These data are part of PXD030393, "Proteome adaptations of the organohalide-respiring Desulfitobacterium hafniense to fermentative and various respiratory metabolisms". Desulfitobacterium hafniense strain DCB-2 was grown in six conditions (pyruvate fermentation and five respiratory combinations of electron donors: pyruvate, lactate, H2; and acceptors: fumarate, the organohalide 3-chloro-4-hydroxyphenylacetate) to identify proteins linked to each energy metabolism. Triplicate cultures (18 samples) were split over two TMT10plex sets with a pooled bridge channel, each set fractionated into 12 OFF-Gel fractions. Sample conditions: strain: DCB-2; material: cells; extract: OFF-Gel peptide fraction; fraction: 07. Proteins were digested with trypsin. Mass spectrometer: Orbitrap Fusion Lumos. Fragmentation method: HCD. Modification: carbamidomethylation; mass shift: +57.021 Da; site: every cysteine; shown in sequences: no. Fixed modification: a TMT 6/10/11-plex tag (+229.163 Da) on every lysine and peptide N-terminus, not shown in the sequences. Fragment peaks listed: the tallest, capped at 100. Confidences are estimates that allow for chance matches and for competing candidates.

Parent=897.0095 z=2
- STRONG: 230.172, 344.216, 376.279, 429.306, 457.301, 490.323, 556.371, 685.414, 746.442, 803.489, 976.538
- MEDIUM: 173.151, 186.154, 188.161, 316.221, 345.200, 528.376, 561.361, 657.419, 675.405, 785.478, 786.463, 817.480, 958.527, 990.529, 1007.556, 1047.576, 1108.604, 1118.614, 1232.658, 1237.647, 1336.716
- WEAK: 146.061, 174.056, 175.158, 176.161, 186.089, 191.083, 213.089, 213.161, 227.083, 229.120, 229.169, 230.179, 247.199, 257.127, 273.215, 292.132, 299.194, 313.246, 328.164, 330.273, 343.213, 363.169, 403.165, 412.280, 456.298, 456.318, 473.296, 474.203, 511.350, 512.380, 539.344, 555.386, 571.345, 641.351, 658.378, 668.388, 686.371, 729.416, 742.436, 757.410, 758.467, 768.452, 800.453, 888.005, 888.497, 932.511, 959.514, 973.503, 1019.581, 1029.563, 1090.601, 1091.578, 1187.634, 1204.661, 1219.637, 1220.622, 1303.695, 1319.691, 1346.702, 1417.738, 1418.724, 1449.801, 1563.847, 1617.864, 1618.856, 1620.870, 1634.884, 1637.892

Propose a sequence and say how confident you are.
{"NIVETW(kyn)AANANK": 0.90}

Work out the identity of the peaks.
- 230.172: whole tag
- 344.216: b1+
- 457.301: b2+
- 429.306: a2+
- 556.371: b3+
- 685.414: b4+
- 976.538: b6+
- 490.323: y2+
- 376.279: y1+
- 746.442: y5+
- 675.405: y4+
- 561.361: y3+
- 1047.576: b7+
- 316.221: a1+
- 817.480: y6+
- 786.463: b5+
- 1108.604: y8+
- 1237.647: y9+
- 1118.614: b8+
- 990.529: y7-NH3+
- 1007.556: y7+
- 657.419: a4+
- 1336.716: y10+
- 528.376: a3+
- 958.527: b6-H2O+
- 1232.658: b9+
- 658.378: y4-NH3+
- 473.296: y2-NH3+
- 888.497: precursor-NH3++
- 292.132: int(TW(kyn))
- 758.467: a5+
- 768.452: b5-H2O+
- 1303.695: b10+
- 1219.637: y9-H2O+
- 1019.581: a7+
- 1220.622: y9-NH3+
- 1091.578: y8-NH3+
- 800.453: y6-NH3+
- 229.120: int(VE)
- 186.089: int(AN)
- 1319.691: y10-NH3+
- 1449.801: y11+
- 729.416: y5-NH3+
- 1090.601: y8-H2O+
- 668.388: b4-NH3+
- 959.514: b6-NH3+
- 363.169: int(TW(kyn)A)
- 1029.563: b7-H2O+
- 888.005: precursor-H2O++
- 1417.738: b11+
- 1204.661: a9+
- 257.127: int(AAN)
- 213.161: int(IV)
- 328.164: int(AANA)
- 539.344: b3-NH3+